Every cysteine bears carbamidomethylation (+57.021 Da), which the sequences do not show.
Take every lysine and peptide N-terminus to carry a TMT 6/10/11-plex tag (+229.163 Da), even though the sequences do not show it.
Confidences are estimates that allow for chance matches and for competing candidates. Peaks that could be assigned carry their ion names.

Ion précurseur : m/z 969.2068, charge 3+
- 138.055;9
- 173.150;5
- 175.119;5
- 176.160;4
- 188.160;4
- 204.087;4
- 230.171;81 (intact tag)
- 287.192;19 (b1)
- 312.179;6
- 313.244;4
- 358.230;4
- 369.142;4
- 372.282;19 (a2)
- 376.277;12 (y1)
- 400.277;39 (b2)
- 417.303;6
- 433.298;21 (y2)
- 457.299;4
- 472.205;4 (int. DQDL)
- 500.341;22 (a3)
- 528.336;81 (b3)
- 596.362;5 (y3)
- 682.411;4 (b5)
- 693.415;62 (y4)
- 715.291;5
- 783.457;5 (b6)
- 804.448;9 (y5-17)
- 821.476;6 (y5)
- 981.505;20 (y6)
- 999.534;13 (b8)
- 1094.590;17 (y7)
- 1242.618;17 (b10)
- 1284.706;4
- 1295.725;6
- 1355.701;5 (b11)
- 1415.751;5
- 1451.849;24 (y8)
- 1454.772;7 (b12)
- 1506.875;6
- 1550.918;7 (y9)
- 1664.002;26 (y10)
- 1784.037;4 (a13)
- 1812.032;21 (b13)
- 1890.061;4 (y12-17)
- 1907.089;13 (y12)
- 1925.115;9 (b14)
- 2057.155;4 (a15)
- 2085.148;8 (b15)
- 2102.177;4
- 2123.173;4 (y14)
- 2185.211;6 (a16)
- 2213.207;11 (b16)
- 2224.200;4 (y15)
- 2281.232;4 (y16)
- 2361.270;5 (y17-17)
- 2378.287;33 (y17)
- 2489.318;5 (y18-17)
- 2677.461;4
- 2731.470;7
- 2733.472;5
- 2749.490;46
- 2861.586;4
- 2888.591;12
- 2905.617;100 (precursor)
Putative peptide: GLQPGTTDQDLVKLCQPYGK (99%)
Share of listed intensity explained: 82%; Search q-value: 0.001; Taxon: Homo sapiens

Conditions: This one is from Homo sapiens. Cleaved with trypsin. Measurements were performed with Q Exactive HF-X as the instrument. Fragment m/z values are singly charged equivalents where a charge could be assigned, and as recorded otherwise.